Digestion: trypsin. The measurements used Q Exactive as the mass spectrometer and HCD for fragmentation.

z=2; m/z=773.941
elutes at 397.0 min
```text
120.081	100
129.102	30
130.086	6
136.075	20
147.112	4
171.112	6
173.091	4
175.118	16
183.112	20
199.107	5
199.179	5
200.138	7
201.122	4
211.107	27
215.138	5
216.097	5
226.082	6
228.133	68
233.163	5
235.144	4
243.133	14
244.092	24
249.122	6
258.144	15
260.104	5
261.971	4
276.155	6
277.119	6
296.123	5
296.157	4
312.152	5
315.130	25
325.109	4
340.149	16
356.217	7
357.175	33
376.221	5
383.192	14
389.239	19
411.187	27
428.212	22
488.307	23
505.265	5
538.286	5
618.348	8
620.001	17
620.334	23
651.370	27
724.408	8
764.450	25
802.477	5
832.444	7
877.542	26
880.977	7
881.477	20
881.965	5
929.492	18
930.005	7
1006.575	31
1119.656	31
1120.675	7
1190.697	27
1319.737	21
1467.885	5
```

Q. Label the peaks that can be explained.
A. 147.112 y1 +K; 276.155 y2 +E; 389.239 y3 +I; 488.307 y4 +V; 651.370 y5 +Y; 764.450 y6 +L; 877.542 y7 +I; 1006.575 y8 +E; 1119.656 y9 +L; 1190.697 y10 +A; 1319.737 y11 +E; 228.133 b2 +LN; 357.175 b3 +E; 428.212 b4 +A; 129.102 y1-H2O; 130.086 y1-NH3; 258.144 y2-H2O; 211.107 b2-NH3; 340.149 b3-NH3; 411.187 b4-NH3; 200.138 a2; 215.138 internal LE-CO; 216.097 internal NE-CO; 226.082 internal NE-H2O; 243.133 internal LE; 244.092 internal NE; 315.130 internal NEA; 356.217 internal LEI; 376.221 internal LYV; 505.265 internal YVIE; 136.075 imm Y

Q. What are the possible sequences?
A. LNEALEILYVIEK
ID confidence: near certain

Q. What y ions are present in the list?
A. y1, y2, y3, y4, y5, y6, y7, y8, y9, y10 and y11.

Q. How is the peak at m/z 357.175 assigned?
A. For m/z 357.175, the assignment is b3: the first 3 residues (LNE), charge 1+.